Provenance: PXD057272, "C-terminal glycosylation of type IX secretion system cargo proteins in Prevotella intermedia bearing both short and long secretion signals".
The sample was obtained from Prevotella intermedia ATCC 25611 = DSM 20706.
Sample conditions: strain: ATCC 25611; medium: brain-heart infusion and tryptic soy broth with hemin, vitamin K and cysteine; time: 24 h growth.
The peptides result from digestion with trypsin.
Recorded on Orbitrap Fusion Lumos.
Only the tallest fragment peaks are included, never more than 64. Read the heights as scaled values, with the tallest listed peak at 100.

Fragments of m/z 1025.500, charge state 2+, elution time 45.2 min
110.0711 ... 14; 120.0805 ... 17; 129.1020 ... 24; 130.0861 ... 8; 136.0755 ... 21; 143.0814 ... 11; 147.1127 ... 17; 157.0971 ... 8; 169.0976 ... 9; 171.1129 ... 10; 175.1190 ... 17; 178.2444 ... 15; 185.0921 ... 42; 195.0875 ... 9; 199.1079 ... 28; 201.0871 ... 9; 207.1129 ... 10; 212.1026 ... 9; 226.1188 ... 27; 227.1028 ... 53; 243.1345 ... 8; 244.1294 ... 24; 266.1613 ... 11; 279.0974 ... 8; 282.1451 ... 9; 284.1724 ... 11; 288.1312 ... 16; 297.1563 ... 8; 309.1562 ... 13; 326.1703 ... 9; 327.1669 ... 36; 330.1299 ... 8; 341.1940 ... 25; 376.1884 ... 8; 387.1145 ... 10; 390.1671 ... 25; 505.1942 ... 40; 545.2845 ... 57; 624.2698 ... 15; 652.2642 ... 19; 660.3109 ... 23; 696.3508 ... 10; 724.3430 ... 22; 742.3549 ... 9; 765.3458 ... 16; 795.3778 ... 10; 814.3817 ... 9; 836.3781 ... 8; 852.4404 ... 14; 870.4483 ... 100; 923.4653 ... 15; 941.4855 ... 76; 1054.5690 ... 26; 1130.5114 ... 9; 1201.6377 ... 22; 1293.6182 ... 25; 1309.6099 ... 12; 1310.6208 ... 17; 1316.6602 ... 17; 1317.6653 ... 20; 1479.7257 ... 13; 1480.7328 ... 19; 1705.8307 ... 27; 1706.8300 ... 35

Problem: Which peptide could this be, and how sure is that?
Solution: AATTPEYDFIAPIDGFGHK, 0.99

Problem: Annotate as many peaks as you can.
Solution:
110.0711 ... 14 H immonium; 120.0805 ... 17 F immonium; 129.1020 ... 24 y1-H2O; 130.0861 ... 8 y1-NH3; 136.0755 ... 21 Y immonium; 143.0814 ... 11 b2; 147.1127 ... 17 y1; 157.0971 ... 8 n/a; 169.0976 ... 9 internal AP; 171.1129 ... 10 internal TP-CO; 175.1190 ... 17 n/a; 178.2444 ... 15 n/a; 185.0921 ... 42 n/a; 195.0875 ... 9 internal GH; 199.1079 ... 28 internal TP; 201.0871 ... 9 n/a; 207.1129 ... 10 n/a; 212.1026 ... 9 n/a; 226.1188 ... 27 b3-H2O; 227.1028 ... 53 internal PE; 243.1345 ... 8 n/a; 244.1294 ... 24 b3; 266.1613 ... 11 y2-H2O; 279.0974 ... 8 internal YD; 282.1451 ... 9 n/a; 284.1724 ... 11 y2; 288.1312 ... 16 n/a; 297.1563 ... 8 n/a; 309.1562 ... 13 n/a; 326.1703 ... 9 internal PID; 327.1669 ... 36 b4-H2O; 330.1299 ... 8 n/a; 341.1940 ... 25 y3; 376.1884 ... 8 internal DFI; 387.1145 ... 10 n/a; 390.1671 ... 25 internal PEY; 505.1942 ... 40 internal PEYD; 545.2845 ... 57 y5; 624.2698 ... 15 n/a; 652.2642 ... 19 internal PEYDF; 660.3109 ... 23 y6; 696.3508 ... 10 n/a; 724.3430 ... 22 n/a; 742.3549 ... 9 n/a; 765.3458 ... 16 internal PEYDFI; 795.3778 ... 10 n/a; 814.3817 ... 9 n/a; 836.3781 ... 8 n/a; 852.4404 ... 14 y8-H2O; 870.4483 ... 100 y8; 923.4653 ... 15 n/a; 941.4855 ... 76 y9; 1054.5690 ... 26 y10; 1130.5114 ... 9 n/a; 1201.6377 ... 22 y11; 1293.6182 ... 25 n/a; 1309.6099 ... 12 n/a; 1310.6208 ... 17 n/a; 1316.6602 ... 17 y12; 1317.6653 ... 20 y12 13C; 1479.7257 ... 13 y13; 1480.7328 ... 19 y13 13C; 1705.8307 ... 27 y15; 1706.8300 ... 35 y15 13C

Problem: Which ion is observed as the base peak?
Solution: The peak at m/z 870.4483 belongs to y8, i.e. the last 8 residues (PIDGFGHK), charge 1+.

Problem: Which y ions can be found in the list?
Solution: y1, y2, y3, y5, y6, y8, y9, y10, y11, y12, y13 and y15.